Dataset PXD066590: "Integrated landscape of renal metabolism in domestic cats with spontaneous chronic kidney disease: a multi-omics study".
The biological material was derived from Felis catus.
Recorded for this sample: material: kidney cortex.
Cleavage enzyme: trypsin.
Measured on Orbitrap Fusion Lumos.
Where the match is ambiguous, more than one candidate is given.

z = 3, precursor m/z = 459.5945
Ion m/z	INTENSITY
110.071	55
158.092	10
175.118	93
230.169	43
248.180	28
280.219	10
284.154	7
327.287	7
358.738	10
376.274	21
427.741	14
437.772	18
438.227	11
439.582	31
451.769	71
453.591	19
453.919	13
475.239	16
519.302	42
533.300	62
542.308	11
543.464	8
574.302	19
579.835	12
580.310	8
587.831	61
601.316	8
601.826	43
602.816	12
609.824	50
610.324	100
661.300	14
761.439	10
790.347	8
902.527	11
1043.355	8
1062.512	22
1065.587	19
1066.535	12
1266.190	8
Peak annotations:
y1 +R: 175.118
y3 +YH: 475.239
y5 +GE: 661.300
y6 +E: 790.347
b2(2+) +(tmt)-K(tmt)E: 358.738
b4 +GE: 902.527
b4(2+): 451.769
b5 +Y: 1065.587
b5(2+): 533.300
b6(2+) +H: 601.826
y1-NH3: 158.092
precursor-H2O(3+): 453.591
precursor-NH3(3+): 453.919
immonium H: 110.071
tag ion: 230.169
Peptide candidates: {"(tmt)-K(tmt)EGEYHR": 0.98}
Modifications: a TMT 6/10/11-plex tag on the N-terminus and a TMT 6/10/11-plex tag on K1
Formula: C55[13C]8H99N15[15N]2O17
Calculated monoisotopic mass: 1375.7614 Da
Error: +0.2 ppm
Intensity explained: 47%
Bonds covered: 5 of 6
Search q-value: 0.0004
From protein: Solute carrier family 13 member 3 (SLC13A3, A0ABI7YKD9)
Taxon: Felis catus
Observed mass: 1375.762 Da
Order not shown by the fragments: G3-E4